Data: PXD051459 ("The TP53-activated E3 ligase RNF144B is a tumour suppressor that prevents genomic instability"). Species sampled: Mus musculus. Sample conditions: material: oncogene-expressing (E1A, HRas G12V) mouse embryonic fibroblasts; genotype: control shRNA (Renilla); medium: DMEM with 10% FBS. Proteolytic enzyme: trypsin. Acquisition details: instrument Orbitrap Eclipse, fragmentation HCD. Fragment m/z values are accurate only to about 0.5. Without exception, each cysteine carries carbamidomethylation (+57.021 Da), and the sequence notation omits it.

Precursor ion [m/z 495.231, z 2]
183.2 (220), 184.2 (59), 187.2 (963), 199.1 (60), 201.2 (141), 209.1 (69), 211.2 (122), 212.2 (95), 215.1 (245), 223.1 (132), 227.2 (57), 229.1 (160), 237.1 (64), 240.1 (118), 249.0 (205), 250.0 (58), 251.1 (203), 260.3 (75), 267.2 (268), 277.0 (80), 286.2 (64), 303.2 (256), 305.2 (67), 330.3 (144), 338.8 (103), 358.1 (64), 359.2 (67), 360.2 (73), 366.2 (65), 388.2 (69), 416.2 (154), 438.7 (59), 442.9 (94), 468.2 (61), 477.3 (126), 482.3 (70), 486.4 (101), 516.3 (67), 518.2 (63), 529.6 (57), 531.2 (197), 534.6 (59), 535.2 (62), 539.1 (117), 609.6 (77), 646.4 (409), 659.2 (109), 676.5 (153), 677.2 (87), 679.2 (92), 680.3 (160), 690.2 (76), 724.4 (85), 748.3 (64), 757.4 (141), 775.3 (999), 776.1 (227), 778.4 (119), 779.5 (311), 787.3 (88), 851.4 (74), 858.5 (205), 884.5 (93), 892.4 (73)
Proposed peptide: DVEDDLQR 99%
Elemental formula: C39H64N12O18
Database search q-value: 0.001
Neutral mass: 988.447 Da
Peak assignments:
y2	303.2
y3	416.2
y4	531.2
y5	646.4
y6	775.3
y6 2+	388.2
b2	215.1
y2-NH3	286.2
a2	187.2
a7	787.3
precursor-H2O 2+	486.4